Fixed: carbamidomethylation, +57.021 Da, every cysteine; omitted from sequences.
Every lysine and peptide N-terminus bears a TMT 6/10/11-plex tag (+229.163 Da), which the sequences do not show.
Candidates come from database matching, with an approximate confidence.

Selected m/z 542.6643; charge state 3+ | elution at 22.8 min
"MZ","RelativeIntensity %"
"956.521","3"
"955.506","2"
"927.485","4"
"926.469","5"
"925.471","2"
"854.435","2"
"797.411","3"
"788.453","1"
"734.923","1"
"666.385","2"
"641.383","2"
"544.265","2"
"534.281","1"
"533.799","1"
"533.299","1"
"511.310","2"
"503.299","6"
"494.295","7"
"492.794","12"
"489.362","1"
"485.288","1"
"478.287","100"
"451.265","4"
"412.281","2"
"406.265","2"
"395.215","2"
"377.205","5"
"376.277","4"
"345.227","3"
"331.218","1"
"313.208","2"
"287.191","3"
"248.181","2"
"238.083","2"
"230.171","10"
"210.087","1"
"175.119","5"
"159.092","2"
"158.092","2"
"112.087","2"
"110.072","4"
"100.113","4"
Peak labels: y1 +R 175.119, y3 +GL 345.227, b3++ +KVH 412.281, b7++ 641.383, y1-NH3 158.092, imm(H) 110.072, imm(R-NH3) 112.087, tag ion 230.171
Proposed peptide: KVHLTEN(deam)GLR
Conf.: less likely, 25%

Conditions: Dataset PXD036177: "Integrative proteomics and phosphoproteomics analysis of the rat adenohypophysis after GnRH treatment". Species sampled: Rattus norvegicus. Recorded for this sample: material: adenohypophysis; multiplexed conditions: negative control and GnRH (gonadorelin) treated. Enzymatic digestion was performed using trypsin. Instrument: Q Exactive HF, HCD.